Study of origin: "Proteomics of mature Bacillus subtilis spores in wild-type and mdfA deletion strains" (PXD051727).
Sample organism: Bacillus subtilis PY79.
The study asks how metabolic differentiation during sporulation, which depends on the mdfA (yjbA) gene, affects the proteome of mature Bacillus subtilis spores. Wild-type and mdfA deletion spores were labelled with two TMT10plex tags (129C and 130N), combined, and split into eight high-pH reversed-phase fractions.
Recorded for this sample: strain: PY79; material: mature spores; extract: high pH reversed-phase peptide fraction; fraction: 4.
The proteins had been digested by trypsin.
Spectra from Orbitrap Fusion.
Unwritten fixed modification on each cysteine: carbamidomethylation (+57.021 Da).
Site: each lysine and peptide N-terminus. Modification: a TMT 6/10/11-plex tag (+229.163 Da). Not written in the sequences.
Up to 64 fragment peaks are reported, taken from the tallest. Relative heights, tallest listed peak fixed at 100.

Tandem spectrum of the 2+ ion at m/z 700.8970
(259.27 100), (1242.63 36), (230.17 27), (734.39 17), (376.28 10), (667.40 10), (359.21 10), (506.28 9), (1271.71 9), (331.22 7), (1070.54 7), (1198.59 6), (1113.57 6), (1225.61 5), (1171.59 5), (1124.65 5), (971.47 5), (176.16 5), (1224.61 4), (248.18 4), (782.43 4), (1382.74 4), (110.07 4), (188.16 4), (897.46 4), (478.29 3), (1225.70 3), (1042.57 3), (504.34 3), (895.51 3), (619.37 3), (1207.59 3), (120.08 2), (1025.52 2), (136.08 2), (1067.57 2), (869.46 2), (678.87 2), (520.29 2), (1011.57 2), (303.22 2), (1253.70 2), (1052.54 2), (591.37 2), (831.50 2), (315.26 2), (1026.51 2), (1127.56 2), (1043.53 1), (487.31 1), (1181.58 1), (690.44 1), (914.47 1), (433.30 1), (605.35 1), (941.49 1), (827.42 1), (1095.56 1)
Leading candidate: EFLDYQK
Confidence: high
Chemical formula: C60[13C]8H103N11[15N]2O18 | Calculated monoisotopic mass: 1399.7753 Da | Precursor error: +3.0 ppm | Explained intensity: 34% | Bonds covered: 6 of 6 | Protein match: HTH-type transcriptional regulator SinR (sinR, P06533) | Protein positions: 97-103 | Protein's organism: Bacillus subtilis | Residues the ladder does not order: none
Peak identities:
(259.27 100) "?", (1242.63 36) "?", (230.17 27) "cleaved tag", (734.39 17) "b4", (376.28 10) "y1", (667.40 10) "y3", (359.21 10) "b1", (506.28 9) "b2", (1271.71 9) "?", (331.22 7) "a1", (1070.54 7) "?", (1198.59 6) "?", (1113.57 6) "?", (1225.61 5) "?", (1171.59 5) "?", (1124.65 5) "?", (971.47 5) "?", (176.16 5) "?", (1224.61 4) "?", (248.18 4) "?", (782.43 4) "y4", (1382.74 4) "?", (110.07 4) "?", (188.16 4) "?", (897.46 4) "b5", (478.29 3) "a2", (1225.70 3) "?", (1042.57 3) "y6", (504.34 3) "y2", (895.51 3) "y5", (619.37 3) "b3", (1207.59 3) "?", (120.08 2) "imm F", (1025.52 2) "b6", (136.08 2) "imm Y", (1067.57 2) "?", (869.46 2) "a5", (678.87 2) "?", (520.29 2) "?", (1011.57 2) "?", (303.22 2) "?", (1253.70 2) "?", (1052.54 2) "?", (591.37 2) "a3", (831.50 2) "?", (315.26 2) "?", (1026.51 2) "?", (1127.56 2) "?", (1043.53 1) "?", (487.31 1) "y2-NH3", (1181.58 1) "?", (690.44 1) "?", (914.47 1) "?", (433.30 1) "?", (605.35 1) "?", (941.49 1) "?", (827.42 1) "?", (1095.56 1) "?"